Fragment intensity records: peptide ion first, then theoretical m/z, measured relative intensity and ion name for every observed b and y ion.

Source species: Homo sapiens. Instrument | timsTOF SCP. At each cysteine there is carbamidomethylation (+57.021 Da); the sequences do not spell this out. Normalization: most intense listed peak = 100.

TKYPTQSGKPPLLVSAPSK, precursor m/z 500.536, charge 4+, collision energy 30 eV
    230.15 / 40 = b2
    234.14 / 54 = y2
    331.20 / 100 = y3
    393.21 / 63 = b3
    402.23 / 37 = y4
    489.27 / 47 = y5
    490.27 / 32 = b4
    504.81 / 40 = y10++
    544.79 / 34 = b10++
    568.86 / 41 = y11++
    588.34 / 44 = y6
    591.31 / 30 = b5
    593.32 / 31 = b11++
    640.88 / 39 = y13++
    649.86 / 67 = b12++
    701.42 / 41 = y7
    704.91 / 18 = y14++
    706.40 / 22 = b13++
    719.37 / 27 = b6
    755.44 / 36 = y15++
    806.40 / 17 = b7
    814.50 / 34 = y8
    863.43 / 18 = b8
    911.56 / 40 = y9
    991.52 / 28 = b9
    1008.61 / 15 = y10
    1088.57 / 28 = b10

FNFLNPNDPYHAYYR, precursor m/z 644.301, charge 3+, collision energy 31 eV
    262.12 / 74 = b2
    338.18 / 37 = y2
    355.17 / 96 = y5++
    409.19 / 92 = b3
    485.23 / 78 = y7++
    501.25 / 64 = y3
    522.27 / 6 = b4
    542.75 / 57 = y8++
    572.28 / 29 = y4
    599.77 / 68 = y9++
    648.29 / 100 = y10++
    705.32 / 61 = y11++
    709.34 / 32 = y5
    761.86 / 60 = y12++
    835.39 / 53 = y13++
    872.40 / 26 = y6
    892.41 / 71 = y14++
    962.44 / 35 = b8
    969.46 / 45 = y7
    1059.49 / 12 = b9
    1295.58 / 37 = y10

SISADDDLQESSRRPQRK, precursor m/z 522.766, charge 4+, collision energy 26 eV
    201.12 / 61 = b2
    288.16 / 26 = b3
    474.22 / 100 = b5
    507.80 / 80 = y8++
    528.33 / 35 = y4
    636.35 / 73 = y10++
    684.43 / 80 = y5
    750.41 / 90 = y12++
    807.92 / 76 = y13++
    817.36 / 50 = b8

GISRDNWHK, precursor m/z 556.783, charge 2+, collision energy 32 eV
    284.17 / 100 = y2
    414.25 / 36 = b4
    470.25 / 11 = y3
    529.27 / 63 = b5
    584.29 / 26 = y4
    643.32 / 65 = b6
    699.32 / 45 = y5
    829.40 / 86 = b7
    855.42 / 22 = y6
    942.45 / 33 = y7
    966.45 / 28 = b8

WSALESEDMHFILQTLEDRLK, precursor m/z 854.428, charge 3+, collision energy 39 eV
    345.16 / 100 = b3
    416.30 / 64 = y3
    458.24 / 47 = b4
    531.32 / 64 = y4
    587.28 / 10 = b5
    660.37 / 41 = y5
    667.28 / 34 = b11++
    723.82 / 83 = b12++
    874.50 / 33 = y7
    918.38 / 95 = b8
    988.00 / 54 = y16++
    1002.56 / 58 = y8
    1052.52 / 65 = y17++
    1073.49 / 44 = b18++
    1109.06 / 46 = y18++
    1144.58 / 40 = y19++

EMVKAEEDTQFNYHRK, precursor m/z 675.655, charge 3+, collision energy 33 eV
    261.09 / 66 = b2
    360.16 / 60 = b3
    440.27 / 71 = y3
    547.28 / 100 = y8++
    603.34 / 63 = y4
    604.79 / 71 = y9++
    717.38 / 44 = y5
    769.36 / 64 = y12++
    864.45 / 34 = y6
    932.40 / 20 = b8

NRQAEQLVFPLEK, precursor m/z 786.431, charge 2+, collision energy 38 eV
    271.15 / 81 = b2
    470.25 / 92 = b4
    486.29 / 100 = y4
    633.36 / 34 = y5
    840.43 / 49 = b7
    845.51 / 51 = y7
    939.50 / 40 = b8
    973.57 / 76 = y8
    1086.57 / 73 = b9

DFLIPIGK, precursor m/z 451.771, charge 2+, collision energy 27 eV
    263.10 / 72 = b2
    317.22 / 85 = y3
    414.27 / 71 = y4
    527.36 / 100 = y5
    640.44 / 94 = y6

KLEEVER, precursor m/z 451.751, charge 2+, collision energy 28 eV
    242.19 / 13 = b2
    371.23 / 8 = b3
    403.23 / 51 = y3
    500.27 / 18 = b4
    532.27 / 23 = y4
    599.34 / 24 = b5
    661.32 / 74 = y5
    728.38 / 4 = b6
    774.40 / 100 = y6